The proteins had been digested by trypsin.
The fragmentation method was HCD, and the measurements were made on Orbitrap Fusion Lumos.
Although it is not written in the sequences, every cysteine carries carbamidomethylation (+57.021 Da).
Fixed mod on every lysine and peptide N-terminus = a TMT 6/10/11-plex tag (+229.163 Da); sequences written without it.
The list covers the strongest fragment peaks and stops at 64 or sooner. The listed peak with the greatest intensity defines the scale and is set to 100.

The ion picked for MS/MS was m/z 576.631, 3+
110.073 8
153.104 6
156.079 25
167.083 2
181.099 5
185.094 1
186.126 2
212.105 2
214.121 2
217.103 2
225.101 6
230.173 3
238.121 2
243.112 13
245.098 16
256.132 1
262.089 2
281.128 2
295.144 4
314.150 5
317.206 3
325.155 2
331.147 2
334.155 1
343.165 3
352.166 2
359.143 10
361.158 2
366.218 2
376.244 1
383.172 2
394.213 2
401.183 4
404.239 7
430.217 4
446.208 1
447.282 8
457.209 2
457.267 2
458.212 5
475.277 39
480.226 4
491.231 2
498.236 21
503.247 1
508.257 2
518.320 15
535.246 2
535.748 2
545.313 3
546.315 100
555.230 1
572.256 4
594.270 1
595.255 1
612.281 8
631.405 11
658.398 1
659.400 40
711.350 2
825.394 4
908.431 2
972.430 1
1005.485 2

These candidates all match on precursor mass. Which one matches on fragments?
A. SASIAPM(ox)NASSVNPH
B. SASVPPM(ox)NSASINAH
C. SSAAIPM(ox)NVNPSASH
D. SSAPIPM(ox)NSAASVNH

SSAAIPM(ox)NVNPSASH, option C. For the b and y ions, the match counts are 8 for A, 3 for B, 15 for C and 6 for D.

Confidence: 98%
Peak identities: Imm-H at 110.073, y1 at 156.079, internal PS-H2O at 167.083, internal PS at 185.094, internal NV-CO at 186.126, internal NP at 212.105, internal NV at 214.121, internal PM(ox)-CO at 217.103, y2-H2O at 225.101, whole tag at 230.173, internal PSA-H2O at 238.121, y2 at 243.112, internal PM(ox) at 245.098, internal PSA at 256.132, internal M(ox)N at 262.089, y3 at 314.150, b1 at 317.206, internal PSAS at 343.165, internal PM(ox)N at 359.143, internal M(ox)NV at 361.158, a2 at 376.244, y4-H2O at 383.172, y4 at 401.183, b2 at 404.239, a3 at 447.282, b3-H2O at 457.267, internal PM(ox)NV at 458.212, b3 at 475.277, y5-H2O at 480.226, y5 at 498.236, y10-CH4SO^2+ at 503.247, a4 at 518.320, y10^2+ at 535.246, y10^2+ isotope at 535.748, b4 at 546.315, internal PM(ox)NVN at 572.256, y6-H2O at 594.270, y6-NH3 at 595.255, y6 at 612.281, a5 at 631.405, b5 at 659.400, y7 at 711.350, y8 at 825.394, y9-CH4SO at 908.431, y9 at 972.430, y10-CH4SO at 1005.485